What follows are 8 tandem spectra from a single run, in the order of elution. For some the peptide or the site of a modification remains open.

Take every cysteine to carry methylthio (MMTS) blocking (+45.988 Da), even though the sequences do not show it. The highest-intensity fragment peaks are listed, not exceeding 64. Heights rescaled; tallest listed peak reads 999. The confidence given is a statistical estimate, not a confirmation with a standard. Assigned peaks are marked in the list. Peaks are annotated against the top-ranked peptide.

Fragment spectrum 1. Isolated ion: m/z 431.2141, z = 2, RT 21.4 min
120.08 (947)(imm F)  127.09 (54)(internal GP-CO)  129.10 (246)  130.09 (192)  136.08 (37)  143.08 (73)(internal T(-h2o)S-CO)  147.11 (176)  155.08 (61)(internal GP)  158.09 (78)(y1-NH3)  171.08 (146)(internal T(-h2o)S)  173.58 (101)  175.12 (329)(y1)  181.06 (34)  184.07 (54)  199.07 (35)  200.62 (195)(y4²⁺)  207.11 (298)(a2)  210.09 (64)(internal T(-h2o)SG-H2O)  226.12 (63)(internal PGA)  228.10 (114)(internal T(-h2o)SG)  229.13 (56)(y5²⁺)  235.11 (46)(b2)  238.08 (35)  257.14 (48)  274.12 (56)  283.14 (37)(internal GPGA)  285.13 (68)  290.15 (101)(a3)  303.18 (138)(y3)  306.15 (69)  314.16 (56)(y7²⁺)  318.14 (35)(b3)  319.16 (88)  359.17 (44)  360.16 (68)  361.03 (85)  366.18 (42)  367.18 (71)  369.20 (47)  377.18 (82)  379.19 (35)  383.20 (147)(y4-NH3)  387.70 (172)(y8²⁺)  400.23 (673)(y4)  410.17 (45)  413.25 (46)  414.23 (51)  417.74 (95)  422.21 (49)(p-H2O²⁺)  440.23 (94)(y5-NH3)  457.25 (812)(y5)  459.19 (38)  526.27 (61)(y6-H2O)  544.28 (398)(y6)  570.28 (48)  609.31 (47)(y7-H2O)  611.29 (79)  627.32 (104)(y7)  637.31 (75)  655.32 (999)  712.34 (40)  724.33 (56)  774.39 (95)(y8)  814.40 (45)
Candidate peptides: {"SFT(-h2o)SGPGAR": "highly likely"}
Elemental formula: C37H56N12O12
Bond coverage: 7 of 8
From protein: Keratin, type II cytoskeletal 8 (Krt8, P11679)
Position in protein: 24-32
Protein's organism: Mus musculus

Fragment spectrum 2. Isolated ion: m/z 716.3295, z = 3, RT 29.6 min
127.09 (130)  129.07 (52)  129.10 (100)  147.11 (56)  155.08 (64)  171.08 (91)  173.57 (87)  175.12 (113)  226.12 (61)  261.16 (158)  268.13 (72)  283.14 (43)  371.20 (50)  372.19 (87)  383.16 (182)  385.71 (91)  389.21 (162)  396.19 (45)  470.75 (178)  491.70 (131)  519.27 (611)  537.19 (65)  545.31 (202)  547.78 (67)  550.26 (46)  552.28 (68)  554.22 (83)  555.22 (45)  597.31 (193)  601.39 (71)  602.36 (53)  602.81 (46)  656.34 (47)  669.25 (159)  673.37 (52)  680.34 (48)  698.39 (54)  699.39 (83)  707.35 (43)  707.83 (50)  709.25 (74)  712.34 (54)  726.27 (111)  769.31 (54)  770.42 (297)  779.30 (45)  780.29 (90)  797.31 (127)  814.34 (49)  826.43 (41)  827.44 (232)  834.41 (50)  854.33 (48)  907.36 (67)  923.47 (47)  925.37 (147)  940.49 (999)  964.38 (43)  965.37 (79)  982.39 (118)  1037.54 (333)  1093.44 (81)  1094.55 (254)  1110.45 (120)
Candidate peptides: unassigned

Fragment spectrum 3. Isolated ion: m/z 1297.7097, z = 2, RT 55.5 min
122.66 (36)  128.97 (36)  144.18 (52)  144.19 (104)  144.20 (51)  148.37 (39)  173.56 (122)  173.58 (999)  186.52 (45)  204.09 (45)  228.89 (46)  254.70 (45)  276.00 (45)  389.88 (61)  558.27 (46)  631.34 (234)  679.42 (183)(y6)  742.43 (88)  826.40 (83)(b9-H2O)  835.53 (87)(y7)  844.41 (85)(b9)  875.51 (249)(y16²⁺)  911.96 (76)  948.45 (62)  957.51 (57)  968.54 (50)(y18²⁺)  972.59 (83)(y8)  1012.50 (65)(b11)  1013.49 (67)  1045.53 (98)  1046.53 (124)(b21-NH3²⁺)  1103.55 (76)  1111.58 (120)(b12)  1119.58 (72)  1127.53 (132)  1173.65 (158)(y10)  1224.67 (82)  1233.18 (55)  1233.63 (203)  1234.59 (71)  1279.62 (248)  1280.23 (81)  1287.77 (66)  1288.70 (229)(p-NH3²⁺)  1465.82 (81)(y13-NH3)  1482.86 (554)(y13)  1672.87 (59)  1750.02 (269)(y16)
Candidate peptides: {"GLLSSAEGEPAVPVLSNHRPPQPLK isolated at M+1": "highly likely"}
Elemental formula: C115H189N33O35
Bond coverage: 8 of 24
From protein: Carbonic anhydrase 1 (Ca1, P13634)
Position in protein: 229-253
Protein's organism: Mus musculus

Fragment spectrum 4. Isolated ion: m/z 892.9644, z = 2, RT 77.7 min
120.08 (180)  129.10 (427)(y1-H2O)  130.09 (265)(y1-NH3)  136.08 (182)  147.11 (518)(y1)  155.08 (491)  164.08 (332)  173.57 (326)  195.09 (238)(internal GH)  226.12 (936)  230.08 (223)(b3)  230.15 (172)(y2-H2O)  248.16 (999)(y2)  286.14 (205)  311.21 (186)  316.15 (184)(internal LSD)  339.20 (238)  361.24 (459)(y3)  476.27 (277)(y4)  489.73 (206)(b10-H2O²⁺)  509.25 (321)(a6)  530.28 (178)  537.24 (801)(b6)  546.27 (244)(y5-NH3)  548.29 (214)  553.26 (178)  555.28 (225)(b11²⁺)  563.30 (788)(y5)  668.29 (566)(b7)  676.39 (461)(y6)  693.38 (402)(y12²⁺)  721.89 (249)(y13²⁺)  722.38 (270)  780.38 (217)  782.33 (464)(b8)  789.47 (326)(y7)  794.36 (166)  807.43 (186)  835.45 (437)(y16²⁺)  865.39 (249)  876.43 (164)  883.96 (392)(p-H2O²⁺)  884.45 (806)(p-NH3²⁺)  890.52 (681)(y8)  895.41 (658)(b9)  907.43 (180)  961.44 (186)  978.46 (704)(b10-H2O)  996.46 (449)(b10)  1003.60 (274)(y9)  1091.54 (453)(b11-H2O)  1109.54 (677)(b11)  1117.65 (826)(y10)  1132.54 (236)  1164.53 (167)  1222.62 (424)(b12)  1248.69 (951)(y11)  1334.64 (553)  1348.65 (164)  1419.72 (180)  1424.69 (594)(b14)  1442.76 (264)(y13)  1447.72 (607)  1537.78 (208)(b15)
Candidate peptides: {"N(deam)GGLGHMNITLLSDITK": "almost certain"}
Elemental formula: C76H129N21O26S
Bond coverage: 15 of 16

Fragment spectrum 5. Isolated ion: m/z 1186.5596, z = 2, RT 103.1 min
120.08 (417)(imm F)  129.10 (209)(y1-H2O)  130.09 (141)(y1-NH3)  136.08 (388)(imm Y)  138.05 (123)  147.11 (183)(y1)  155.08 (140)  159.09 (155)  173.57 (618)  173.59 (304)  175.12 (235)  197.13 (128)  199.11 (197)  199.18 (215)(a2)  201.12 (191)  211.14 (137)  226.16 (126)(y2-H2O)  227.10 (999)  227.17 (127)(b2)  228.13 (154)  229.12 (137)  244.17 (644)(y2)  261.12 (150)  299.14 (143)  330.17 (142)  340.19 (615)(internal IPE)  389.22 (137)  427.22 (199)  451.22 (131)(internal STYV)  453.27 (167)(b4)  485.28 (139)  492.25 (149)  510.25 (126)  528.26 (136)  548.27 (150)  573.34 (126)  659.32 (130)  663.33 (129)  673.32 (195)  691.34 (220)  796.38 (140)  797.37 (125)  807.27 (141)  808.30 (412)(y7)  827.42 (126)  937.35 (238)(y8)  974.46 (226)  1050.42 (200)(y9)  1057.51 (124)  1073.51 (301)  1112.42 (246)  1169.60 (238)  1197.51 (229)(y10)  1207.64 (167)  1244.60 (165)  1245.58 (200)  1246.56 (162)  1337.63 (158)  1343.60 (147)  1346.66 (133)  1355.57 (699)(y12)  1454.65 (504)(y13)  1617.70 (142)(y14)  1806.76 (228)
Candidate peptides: {"IIPEISTYVGTFLEGCQDDPK isolated at M+1": "almost certain"}
Elemental formula: C105H163N23O35S2
Bond coverage: 11 of 20
From protein: Myb-binding protein 1A (Mybbp1a, Q7TPV4)
Position in protein: 346-366
Protein's organism: Mus musculus

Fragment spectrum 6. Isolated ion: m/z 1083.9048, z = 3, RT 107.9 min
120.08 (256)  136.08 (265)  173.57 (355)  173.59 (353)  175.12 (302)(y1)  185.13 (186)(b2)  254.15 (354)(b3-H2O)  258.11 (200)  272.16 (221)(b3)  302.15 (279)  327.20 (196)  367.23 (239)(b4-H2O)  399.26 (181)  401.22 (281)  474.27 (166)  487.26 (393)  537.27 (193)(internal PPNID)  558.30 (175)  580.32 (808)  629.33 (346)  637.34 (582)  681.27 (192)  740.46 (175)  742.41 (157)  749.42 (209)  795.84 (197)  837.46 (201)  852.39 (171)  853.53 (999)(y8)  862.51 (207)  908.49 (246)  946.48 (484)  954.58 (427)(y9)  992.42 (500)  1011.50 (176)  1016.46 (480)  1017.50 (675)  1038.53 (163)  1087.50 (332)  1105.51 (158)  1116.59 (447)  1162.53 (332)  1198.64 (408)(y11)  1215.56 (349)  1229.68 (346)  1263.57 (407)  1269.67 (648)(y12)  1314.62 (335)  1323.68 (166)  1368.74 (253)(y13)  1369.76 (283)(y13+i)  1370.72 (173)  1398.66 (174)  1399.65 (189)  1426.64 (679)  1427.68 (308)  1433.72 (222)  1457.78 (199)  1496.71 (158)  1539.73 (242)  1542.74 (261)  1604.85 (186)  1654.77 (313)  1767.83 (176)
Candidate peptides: {"ALSIPPNIDVLLCEQEVVADETPAVQAVLR isolated at M+1": "highly likely"}
Elemental formula: C142H238N36O46S2
Bond coverage: 8 of 29
From protein: ATP-binding cassette sub-family F member 1 (Abcf1, Q6P542)
Position in protein: 345-374
Protein's organism: Mus musculus

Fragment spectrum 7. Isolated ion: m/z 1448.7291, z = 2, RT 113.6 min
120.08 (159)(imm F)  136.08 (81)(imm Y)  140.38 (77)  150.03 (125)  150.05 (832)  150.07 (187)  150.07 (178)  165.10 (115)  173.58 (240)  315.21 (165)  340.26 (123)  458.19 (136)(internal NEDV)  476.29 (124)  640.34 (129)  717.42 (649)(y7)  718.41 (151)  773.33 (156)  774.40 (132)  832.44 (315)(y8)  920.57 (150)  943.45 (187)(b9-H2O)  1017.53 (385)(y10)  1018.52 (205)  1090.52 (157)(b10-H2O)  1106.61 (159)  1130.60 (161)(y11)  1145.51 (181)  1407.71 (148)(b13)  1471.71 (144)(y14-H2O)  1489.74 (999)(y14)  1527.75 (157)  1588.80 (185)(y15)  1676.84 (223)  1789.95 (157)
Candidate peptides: {"GLYGINEDVFLSVPCILGQN(deam)GISDVVK": "about even"}

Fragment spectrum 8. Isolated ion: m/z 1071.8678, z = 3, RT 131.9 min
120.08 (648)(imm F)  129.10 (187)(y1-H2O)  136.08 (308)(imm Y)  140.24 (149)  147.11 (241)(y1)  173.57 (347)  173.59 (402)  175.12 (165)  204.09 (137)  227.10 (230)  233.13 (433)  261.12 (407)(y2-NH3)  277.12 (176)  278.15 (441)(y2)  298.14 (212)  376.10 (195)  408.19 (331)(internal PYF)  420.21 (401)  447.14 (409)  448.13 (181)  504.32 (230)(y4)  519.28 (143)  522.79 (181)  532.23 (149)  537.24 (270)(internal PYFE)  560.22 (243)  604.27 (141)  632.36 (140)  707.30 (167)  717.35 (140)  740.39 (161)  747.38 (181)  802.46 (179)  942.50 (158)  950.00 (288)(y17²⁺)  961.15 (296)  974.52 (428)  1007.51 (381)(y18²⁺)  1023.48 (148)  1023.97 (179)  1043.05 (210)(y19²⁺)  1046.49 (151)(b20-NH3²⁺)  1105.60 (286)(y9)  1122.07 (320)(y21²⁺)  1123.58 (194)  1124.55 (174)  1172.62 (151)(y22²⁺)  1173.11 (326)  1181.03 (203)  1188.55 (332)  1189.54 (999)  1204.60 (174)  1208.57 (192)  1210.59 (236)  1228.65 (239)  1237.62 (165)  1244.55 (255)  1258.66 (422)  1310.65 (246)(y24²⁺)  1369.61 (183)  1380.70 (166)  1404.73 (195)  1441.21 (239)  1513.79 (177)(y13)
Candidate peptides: {"YGIPYFETSAAN(deam)GTNISHAIEMLLDLIMK": "highly likely"}
Elemental formula: C145H225N33O45S2
Bond coverage: 11 of 28
From protein: Ras-related protein Rab-27A (Rab27a, Q9ERI2)
Position in protein: 155-183
Protein's organism: Mus musculus

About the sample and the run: Material from Mus musculus was analysed. The study compares the lacrimal gland proteome of a mouse model of Sjögren's disease and aqueous-deficient dry eye with wild-type control mice. Lacrimal glands from 38-week-old male NOD-derived NOR/LtJ mice and age- and sex-matched BALB/c controls were analysed by label-free quantitative proteomics. Sample conditions: material: lacrimal gland; strain: NOR/LtJ (NOD-derived); health: Sjögren's disease model (dry eye); time: 38 weeks of age; extract: urea lysate, S-Trap tryptic digest. Proteins were proteolysed with trypsin. Recorded with HCD fragmentation (instrument: Orbitrap Fusion ETD).